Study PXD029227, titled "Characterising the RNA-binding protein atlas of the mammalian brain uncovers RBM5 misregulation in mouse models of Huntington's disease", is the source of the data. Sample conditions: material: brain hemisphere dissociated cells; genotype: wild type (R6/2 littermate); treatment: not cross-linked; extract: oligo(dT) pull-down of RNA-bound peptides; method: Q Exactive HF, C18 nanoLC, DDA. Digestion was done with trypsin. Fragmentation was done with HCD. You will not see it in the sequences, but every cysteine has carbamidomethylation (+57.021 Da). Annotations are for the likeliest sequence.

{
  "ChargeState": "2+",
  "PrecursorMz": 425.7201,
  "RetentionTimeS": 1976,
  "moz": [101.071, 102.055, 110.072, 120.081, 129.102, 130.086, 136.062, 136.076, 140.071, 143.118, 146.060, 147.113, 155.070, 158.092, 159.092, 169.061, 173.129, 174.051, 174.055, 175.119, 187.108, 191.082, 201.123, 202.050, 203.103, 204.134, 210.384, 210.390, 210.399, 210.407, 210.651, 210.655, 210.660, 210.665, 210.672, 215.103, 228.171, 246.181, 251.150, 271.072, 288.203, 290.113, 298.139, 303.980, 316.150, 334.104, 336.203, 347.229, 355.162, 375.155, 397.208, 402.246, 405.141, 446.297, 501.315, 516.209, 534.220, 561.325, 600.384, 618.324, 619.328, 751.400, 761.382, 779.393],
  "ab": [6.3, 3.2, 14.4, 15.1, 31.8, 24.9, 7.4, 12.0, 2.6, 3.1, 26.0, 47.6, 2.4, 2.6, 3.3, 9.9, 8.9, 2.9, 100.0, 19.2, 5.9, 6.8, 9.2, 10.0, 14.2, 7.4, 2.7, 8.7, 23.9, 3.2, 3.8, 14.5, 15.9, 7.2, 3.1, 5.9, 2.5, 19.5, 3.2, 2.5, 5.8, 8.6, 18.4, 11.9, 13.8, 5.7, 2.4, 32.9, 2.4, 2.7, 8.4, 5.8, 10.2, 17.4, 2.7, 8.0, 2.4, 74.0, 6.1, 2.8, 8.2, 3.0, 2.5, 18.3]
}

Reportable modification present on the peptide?
Yes. Mods: dioxidation on W2.

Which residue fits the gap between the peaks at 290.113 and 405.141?
Taking the difference yields 115.028, in agreement with aspartate (D), residue mass 115.027.

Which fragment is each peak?
147.113 = y1 +K, 246.181 = y2 +V, 347.229 = y3 +T, 446.297 = y4 +V, 561.325 = y5 +D, 779.393 = y6 +W(diox), 290.113 = b2 +AW(diox), 405.141 = b3 +D, 129.102 = y1-H2O, 130.086 = y1-NH3, 228.171 = y2-H2O, 761.382 = y6-H2O, 298.139 = int. DVT-H2O, 316.150 = int. DVT, 534.220 = int. W(diox)DVT, 159.092 = imm. W

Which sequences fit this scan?
AW(diox)DVTVK
Posterior probability: 0.90
Alternative assignments: none in contention

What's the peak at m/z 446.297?
The ion observed at m/z 446.297 is y4. It represents the last 4 residues (VTVK), charge 1+.